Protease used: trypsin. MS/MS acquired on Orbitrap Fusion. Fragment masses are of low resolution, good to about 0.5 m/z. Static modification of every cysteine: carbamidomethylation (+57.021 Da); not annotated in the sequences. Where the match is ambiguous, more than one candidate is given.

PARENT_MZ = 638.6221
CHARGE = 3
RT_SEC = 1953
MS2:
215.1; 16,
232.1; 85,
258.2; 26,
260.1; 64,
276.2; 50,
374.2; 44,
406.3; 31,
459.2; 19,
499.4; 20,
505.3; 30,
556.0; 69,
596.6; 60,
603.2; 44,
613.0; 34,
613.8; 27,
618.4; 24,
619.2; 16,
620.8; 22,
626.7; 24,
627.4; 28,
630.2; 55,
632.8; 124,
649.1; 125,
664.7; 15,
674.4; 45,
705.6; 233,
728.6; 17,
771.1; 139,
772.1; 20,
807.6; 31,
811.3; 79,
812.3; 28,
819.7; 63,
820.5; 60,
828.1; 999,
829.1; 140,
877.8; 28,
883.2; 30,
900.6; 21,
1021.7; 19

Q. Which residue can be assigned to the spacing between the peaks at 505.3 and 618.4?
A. The gap comes to 113.1. The residue that fits is leucine or isoleucine (L/I), residue mass 113.1.

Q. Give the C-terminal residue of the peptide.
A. Lysine, i.e. K.

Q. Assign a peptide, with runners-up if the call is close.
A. CVNMIADLWHAPDDEK
Confidence: 0.99

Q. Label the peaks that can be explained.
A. [(232.1, "a2"), (258.2, "y2-18"), (260.1, "b2"), (276.2, "y2"), (406.3, "y7^2+"), (499.4, "y8^2+"), (505.3, "b4"), (556.0, "y9^2+"), (603.2, "y5"), (618.4, "b5"), (620.8, "b10^2+"), (632.8, "precursor-18^3+"), (649.1, "y11^2+"), (674.4, "y6"), (705.6, "y12^2+"), (771.1, "y13^2+"), (811.3, "y7"), (812.3, "y7 iso1"), (828.1, "y14^2+")]

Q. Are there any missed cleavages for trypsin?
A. Count: 0.

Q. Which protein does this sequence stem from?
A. Glutamate decarboxylase (B2M23_12555, A0AAC9W3Q0), residues 102 to 117; number of other genes with the same peptide: 2.

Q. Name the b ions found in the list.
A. b2, b4, b5 and b10.

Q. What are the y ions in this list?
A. y2, y5, y6, y7, y8, y9, y11, y12, y13 and y14.